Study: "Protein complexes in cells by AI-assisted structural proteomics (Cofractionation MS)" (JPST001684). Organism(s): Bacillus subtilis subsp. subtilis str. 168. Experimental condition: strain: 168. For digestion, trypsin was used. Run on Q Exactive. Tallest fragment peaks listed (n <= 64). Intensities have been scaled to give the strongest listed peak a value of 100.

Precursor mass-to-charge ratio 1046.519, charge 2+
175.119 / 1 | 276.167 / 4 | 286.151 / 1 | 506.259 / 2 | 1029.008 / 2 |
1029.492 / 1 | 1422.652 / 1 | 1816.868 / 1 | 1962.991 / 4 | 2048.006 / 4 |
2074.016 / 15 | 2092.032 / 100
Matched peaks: y(1) 175.119 | y(2) 276.167 | y(4) 506.259 | y(12) 1422.652 | y(17) 1962.991 | b(2) 286.151 | b(16) 1816.868 | precursor 2092.032
Candidate: ERGITISTAHVEYETETR (90%)
PTMs: none
Monoisotopic mass: 2091.0233 Da
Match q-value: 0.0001
Organism: Bacillus subtilis